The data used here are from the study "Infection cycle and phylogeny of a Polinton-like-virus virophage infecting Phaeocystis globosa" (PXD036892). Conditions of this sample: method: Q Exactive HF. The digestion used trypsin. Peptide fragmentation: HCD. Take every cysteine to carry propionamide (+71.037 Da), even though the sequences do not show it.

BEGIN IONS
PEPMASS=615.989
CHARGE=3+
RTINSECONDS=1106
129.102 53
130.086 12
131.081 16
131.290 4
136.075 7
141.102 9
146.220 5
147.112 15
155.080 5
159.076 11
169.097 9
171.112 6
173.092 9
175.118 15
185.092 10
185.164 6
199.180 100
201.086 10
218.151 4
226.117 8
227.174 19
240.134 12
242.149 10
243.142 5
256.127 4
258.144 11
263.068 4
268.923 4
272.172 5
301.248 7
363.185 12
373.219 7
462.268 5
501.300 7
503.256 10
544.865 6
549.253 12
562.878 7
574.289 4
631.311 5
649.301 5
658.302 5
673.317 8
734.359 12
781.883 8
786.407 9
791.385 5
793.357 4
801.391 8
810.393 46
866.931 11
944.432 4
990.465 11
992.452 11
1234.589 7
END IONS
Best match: IIGSIQNKEEGKGESEK, 99%
Mods: none | Elemental formula: C77H132N22O30 | Cleavages seen: 9 of 16 | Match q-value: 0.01 | Observed mass: 1844.945 Da | Residues the ladder does not order: S4-Q6, N7-K8, G11-K12, G13-E14, S15-E16
Fragment ions: 129.102 = y1-H2O | 130.086 = y1-NH3 | 147.112 = y1 | 171.112 = internal IG | 173.092 = y3-H2O++ | 199.180 = a2 | 227.174 = b2 | 242.149 = internal IQ | 243.142 = internal NK | 258.144 = y2-H2O | 363.185 = y3 | 549.253 = y5 | 673.317 = y12-NH3++ | 734.359 = y7 | 781.883 = y14++ | 801.391 = y15-H2O++ | 810.393 = y15++ | 866.931 = y16++ | 992.452 = y9 | 1234.589 = y11